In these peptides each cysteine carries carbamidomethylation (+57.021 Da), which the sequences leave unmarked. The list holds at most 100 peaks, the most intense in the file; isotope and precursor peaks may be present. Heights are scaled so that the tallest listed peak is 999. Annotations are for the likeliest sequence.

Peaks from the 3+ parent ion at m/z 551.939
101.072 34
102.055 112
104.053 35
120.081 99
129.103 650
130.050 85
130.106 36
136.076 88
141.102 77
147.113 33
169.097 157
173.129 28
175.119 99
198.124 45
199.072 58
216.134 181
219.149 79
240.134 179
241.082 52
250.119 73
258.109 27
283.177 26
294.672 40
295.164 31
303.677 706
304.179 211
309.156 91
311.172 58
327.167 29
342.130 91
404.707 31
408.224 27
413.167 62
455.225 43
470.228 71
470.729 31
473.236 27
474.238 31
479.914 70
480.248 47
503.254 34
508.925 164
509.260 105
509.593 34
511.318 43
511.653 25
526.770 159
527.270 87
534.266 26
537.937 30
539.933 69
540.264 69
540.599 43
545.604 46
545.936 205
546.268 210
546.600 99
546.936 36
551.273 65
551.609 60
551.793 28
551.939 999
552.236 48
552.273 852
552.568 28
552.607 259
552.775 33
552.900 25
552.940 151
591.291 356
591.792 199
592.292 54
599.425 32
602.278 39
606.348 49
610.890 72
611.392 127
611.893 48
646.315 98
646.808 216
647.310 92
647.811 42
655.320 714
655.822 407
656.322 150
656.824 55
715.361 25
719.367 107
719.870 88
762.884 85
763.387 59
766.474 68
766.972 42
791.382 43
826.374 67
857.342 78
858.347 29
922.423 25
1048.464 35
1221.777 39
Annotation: y1 +R at 175.12, y4 +QRF at 606.35, y4(2+) at 303.68, y6(2+) +SD at 404.71, y7(2+) +M at 470.23, y8(2+) +I at 526.77, y9(2+) +E at 591.29, y10(2+) +Q at 655.32, y11(2+) +K at 719.37, y11(3+) at 479.91, y12(2+) +S at 762.88, y12(3+) at 508.93, b1 +[Acetyl]-S at 130.05, b4 +SKQ at 473.24, b5 +E at 602.28, b6 +I at 715.36, b9 +MSD at 1048.46, y2-H2O at 304.18, y4-NH3(2+) at 295.16, y6-NH3 at 791.38, y7-NH3 at 922.42, y10-H2O(2+) at 646.32, y10-NH3(2+) at 646.81, b2-H2O at 199.07, b3-H2O at 327.17, b4-H2O at 455.23, a1 at 102.06, precursor-H2O(3+) at 545.94, precursor(3+) at 551.94, internal-SK-H2O at 198.12, internal-SK at 216.13, internal-QE at 258.11, Imm-Q at 101.07, Imm-M at 104.05, Imm-F at 120.08, y7(2+) iso1 at 470.73, y11(3+) iso1 at 480.25, y12(3+) iso1 at 509.26, y12(3+) iso2 at 509.59, y8(2+) iso1 at 527.27, precursor-H2O(3+) iso1 at 546.27, precursor-H2O(3+) iso2 at 546.60, precursor-H2O(3+) iso3 at 546.94, precursor(3+) iso1 at 552.27, precursor(3+) iso2 at 552.61, precursor(3+) iso3 at 552.94, y9(2+) iso1 at 591.79, y9(2+) iso2 at 592.29, y10-NH3(2+) iso1 at 647.31, y10-NH3(2+) iso2 at 647.81, y10(2+) iso1 at 655.82, y10(2+) iso2 at 656.32, y10(2+) iso3 at 656.82, y11(2+) iso1 at 719.87, y12(2+) iso1 at 763.39
Rank 1: [Acetyl]-SSKQEIMSDQRFR (confidence 0.99)
Modifications: acetylation on the N-terminus
Elemental formula: C68H112N22O24S
Intensity explained: 73%
Protein match: ESF1 homolog (ESF1, Q9H501)
Protein positions: 2-14
Species: Homo sapiens
Neutral mass: 1652.795 Da

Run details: The sample derives from Homo sapiens. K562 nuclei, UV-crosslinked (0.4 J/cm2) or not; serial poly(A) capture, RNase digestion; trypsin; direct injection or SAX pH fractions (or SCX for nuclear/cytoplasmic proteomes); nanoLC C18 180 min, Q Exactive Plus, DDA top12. Conditions of this sample: strain: K562; material: nuclear fraction; extract: total protein; method: nanoLC-MS/MS Q Exactive Plus, data-dependent. Digestion protease: trypsin. Peptide fragmentation: HCD.